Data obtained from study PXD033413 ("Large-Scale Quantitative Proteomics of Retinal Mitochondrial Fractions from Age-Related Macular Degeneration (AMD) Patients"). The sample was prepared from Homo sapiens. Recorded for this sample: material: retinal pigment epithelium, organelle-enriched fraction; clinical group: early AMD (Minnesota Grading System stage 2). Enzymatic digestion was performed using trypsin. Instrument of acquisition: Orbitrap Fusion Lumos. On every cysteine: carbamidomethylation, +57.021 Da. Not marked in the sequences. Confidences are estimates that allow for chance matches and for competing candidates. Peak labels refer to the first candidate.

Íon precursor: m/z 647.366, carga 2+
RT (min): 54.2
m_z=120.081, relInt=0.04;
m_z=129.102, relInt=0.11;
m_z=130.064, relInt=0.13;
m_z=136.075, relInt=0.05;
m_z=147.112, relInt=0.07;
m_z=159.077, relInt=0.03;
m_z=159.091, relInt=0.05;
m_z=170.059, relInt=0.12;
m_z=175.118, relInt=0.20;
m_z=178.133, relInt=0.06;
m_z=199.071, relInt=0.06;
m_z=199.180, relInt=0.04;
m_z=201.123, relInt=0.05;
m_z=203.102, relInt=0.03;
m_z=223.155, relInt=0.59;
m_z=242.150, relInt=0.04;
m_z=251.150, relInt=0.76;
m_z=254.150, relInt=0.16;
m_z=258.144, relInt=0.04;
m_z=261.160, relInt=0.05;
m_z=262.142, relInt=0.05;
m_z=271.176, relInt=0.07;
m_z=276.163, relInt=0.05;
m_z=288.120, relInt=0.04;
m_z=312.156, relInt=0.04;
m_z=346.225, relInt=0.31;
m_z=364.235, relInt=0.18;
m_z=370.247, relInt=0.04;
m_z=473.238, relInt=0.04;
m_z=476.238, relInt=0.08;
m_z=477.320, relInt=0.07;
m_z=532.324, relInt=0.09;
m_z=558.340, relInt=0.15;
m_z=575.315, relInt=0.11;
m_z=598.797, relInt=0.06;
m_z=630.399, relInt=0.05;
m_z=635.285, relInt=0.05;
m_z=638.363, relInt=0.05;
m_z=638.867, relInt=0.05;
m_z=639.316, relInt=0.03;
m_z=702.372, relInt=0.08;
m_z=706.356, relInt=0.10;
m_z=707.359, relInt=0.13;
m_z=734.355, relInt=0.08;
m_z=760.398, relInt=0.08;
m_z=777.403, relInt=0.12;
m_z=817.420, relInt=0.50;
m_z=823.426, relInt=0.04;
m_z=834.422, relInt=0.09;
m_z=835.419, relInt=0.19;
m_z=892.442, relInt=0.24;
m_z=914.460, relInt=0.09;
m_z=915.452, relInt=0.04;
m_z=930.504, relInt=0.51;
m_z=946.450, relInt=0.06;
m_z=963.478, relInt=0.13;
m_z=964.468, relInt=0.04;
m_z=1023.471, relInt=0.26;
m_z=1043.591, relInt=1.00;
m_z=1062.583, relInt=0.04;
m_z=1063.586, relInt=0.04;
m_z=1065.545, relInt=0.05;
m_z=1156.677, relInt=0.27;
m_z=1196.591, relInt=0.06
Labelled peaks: {"175.118": "y_1 +R", "558.340": "y_5", "760.398": "y_7 +SD", "817.420": "y_8 +G", "930.504": "y_9 +L", "1043.591": "y_10 +L", "1156.677": "y_11 +L", "251.150": "b_2 +HL", "364.235": "b_3 +L", "477.320": "b_4 +L", "271.176": "y_2-NH3", "370.247": "y_3-NH3", "346.225": "b_3-H2O", "223.155": "a_2", "638.363": "precursor-H2O++", "258.144": "internal-LGS", "638.867": "precursor-H2O++ 13C"}
ID: HLLLGSDNGVIR
Match probability: 99%
Modifications: none
Chemical formula: C56H96N18O17
Intensity explained: 57%
Bonds covered: 7 of 11